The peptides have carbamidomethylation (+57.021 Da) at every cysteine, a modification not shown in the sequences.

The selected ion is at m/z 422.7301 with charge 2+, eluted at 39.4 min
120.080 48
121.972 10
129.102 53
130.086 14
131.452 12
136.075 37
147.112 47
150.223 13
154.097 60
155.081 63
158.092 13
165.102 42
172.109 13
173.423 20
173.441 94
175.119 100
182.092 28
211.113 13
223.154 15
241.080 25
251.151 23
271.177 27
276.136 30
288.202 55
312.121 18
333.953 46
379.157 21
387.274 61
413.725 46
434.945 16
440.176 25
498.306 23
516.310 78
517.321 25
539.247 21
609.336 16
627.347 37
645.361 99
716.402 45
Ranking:
#1 QAEEVIR [99%]
Share of listed intensity explained: 48% | Bond coverage: 6 of 6 | Precursor neutral mass: 843.446 Da | Order not fixed by the main ion series: none
Annotation:
mz,ion
158.09,y1-NH3
172.11,a2
175.12,y1
182.09,b2-H2O
271.18,y2-NH3
288.20,y2
312.12,b3-NH3
387.27,y3
413.73,precursor-H2O++
440.18,b4-H2O
498.31,y4-H2O
516.31,y4
539.25,b5-H2O
627.35,y5-H2O
645.36,y5
716.40,y6

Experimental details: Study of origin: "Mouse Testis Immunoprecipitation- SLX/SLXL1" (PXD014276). Sample species: Mus musculus. Sample conditions: material: testis lysate; treatment: SLX/SLXL1 antibody immunoprecipitation. The enzyme used for digestion was trypsin. Fragmentation was done with HCD.